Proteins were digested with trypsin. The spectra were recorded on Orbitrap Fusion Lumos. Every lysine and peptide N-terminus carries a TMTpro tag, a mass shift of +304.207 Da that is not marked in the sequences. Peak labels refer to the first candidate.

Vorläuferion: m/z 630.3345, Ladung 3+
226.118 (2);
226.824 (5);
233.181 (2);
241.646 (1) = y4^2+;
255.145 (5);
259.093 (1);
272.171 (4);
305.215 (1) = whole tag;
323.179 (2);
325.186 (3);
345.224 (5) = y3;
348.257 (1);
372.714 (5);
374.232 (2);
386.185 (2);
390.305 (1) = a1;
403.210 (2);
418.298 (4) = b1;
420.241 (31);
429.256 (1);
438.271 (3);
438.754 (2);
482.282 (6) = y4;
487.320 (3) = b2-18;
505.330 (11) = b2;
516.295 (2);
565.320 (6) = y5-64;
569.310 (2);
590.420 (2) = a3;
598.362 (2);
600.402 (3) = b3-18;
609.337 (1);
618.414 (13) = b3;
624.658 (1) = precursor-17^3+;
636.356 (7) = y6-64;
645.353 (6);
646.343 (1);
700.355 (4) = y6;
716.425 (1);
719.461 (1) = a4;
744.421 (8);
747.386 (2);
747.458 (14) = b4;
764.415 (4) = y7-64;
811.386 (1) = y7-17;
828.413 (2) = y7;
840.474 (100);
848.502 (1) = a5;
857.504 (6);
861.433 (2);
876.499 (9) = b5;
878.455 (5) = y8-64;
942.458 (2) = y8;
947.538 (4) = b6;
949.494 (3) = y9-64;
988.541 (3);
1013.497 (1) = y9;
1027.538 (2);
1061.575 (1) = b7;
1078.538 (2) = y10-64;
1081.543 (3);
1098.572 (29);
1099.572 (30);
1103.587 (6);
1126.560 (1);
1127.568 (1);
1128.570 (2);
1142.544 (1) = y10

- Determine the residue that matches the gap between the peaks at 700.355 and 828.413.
  For a gap of 128.058, the match is glutamine (Q), with residue mass 128.059.

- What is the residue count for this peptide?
  Number of residues: 14.

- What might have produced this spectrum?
  LSLEEANQAM[+15.9949]HGLR
Certainty: confident

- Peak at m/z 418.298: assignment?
  m/z 418.298 is assigned as b1, that is, the first residue (L), charge 1+.